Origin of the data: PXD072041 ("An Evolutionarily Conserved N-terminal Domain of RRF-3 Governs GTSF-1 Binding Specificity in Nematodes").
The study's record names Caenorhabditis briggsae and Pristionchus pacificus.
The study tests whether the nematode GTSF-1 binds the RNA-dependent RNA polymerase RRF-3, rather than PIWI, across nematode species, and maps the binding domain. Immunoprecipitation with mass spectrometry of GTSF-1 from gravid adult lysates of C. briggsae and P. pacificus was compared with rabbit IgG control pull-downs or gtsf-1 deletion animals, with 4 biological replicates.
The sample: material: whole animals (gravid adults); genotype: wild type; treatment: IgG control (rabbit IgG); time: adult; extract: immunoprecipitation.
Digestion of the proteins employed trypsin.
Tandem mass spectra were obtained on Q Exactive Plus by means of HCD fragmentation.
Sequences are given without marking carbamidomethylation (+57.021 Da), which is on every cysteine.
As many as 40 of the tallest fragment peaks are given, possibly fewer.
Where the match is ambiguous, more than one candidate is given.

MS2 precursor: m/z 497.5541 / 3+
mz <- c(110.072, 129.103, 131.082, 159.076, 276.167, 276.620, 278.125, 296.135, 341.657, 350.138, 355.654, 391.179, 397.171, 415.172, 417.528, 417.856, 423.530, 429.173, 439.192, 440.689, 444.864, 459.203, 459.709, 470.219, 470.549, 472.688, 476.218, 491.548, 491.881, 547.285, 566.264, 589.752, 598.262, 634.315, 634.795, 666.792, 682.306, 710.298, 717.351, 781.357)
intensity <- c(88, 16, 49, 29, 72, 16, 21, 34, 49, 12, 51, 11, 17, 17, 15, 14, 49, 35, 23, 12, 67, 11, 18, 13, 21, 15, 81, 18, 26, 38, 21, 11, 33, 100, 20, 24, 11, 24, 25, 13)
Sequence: SAHYNHM(+15.99)SAAETR [99%]
Bonds covered: 8 of 12
Protein: Staphylococcal nuclease domain-containing protein 1 (WBGene00092442, A0A2A6B5U6)
Residues: 1159-1171
Species: Pristionchus pacificus
Order not shown by the fragments: S1-A2, A9-E11, T12-R13
Peak assignments: y6 = 634.315, immonium H = 110.072, parent-CH4SO(3+) = 476.218, y2 = 276.167, y11(3+) = 444.864, b6(2+) = 355.654, a2 = 131.082, y5 = 547.285, b7(2+) = 429.173, b3 = 296.135, y10(2+) = 598.262, b2 = 159.076, parent-NH3(3+) = 491.881, y7-CH4SO = 717.351, y11(2+) = 666.792, b6 = 710.298, b3-H2O = 278.125, y10-CH4SO(2+) = 566.264, y11-CH4SO(2+) = 634.795, y8(2+) = 459.709, parent-H2O(3+) = 491.548, internal HYN = 415.172, b8(2+) = 472.688, y7 = 781.357, b4 = 459.203, y10-NH3(2+) = 589.752, a6 = 682.306, y7(2+) = 391.179